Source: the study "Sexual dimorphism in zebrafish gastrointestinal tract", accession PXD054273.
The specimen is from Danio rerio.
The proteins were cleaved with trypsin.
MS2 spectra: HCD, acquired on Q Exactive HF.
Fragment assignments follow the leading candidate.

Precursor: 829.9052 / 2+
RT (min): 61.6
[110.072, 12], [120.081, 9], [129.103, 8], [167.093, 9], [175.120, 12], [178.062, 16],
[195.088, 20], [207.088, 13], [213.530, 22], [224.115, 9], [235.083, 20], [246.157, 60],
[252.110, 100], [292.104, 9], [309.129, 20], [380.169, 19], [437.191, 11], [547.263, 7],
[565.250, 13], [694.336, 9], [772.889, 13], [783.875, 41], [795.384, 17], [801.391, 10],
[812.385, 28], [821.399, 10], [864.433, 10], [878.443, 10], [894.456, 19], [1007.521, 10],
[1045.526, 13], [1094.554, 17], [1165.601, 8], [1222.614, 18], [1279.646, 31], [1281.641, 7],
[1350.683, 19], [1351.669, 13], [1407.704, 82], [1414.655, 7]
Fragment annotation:
- 175.120: y1 +R
- 246.157: y2 +A
- 547.263: y4 +WD
- 694.336: y5 +F
- 795.384: y6 +T
- 894.456: y7 +V
- 1007.521: y8 +I
- 1094.554: y9 +S
- 1165.601: y10 +A
- 1222.614: y11 +G
- 1279.646: y12 +G
- 1350.683: y13 +A
- 1407.704: y14 +G
- 801.391: y15 2+ +H[+57.0215]
- 252.110: b2 +GH[+57.0215]
- 309.129: b3 +G
- 380.169: b4 +A
- 437.191: b5 +G
- 565.250: b7 +GA
- 864.433: b10 +SIV
- 224.115: a2
- 821.399: precursor-NH3 2+
- 110.072: imm(H)
- 120.081: imm(F)
Peptide call: GH[+57.0215]GAGGASIVTFWDAR, probability 0.50 / [+57.0215]-GHGAGGASIVTFWDAR, probability 0.25
Positional isomers that this scan does not fully resolve.